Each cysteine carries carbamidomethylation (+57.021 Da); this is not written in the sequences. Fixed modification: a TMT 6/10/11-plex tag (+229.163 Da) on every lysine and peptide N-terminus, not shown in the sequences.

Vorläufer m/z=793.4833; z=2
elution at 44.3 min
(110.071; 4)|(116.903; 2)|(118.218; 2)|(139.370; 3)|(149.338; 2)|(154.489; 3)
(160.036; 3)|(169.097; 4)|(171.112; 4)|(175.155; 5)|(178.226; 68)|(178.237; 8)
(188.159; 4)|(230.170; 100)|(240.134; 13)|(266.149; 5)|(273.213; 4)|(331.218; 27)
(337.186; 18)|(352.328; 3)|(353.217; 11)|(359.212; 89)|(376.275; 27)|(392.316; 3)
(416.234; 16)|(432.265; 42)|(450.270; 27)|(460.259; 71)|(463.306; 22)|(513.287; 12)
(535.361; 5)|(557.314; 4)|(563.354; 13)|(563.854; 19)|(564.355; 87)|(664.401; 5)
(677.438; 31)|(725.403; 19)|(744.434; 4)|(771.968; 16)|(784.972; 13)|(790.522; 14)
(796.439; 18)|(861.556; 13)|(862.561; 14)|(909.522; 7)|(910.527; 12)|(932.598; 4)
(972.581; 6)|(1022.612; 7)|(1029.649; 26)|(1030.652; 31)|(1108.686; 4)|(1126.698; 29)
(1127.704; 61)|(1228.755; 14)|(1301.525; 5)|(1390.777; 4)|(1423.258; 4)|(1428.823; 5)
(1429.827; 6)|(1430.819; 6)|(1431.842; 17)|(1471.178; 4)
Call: ETPPAALITSK [secure]
Modified residues: only the fixed ones | Elemental formula: C66[13C]8H126N14[15N]2O21 | Mass error: +1.8 ppm | Share of listed intensity explained: 72% | Measured neutral mass: 1584.952 Da
Fragment assignments: y1 376.275, y2 463.306, y3 564.355, y4 677.438, y5 790.522, y6 861.556, y7 932.598, y8 1029.649, y9 1126.698, y9²⁺ 563.854, b1 359.212, b2 460.259, b3 557.314, b5 725.403, b6 796.439, b7 909.522, b8 1022.612, y9-H2O 1108.686, a1 331.218, a2 432.265, parent-NH3²⁺ 784.972, PA internal 169.097, PAA internal 240.134, PPA internal 266.149, PPAA internal 337.186, PAAL internal 353.217, PPAAL internal 450.270, PPAALI internal 563.354, tag ion 230.170, y6+i 862.561, y8+i 1030.652

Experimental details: Taxonomy: Rattus norvegicus. Proteins were cut into peptides with trypsin. MS2 spectra: HCD, acquired on Q Exactive.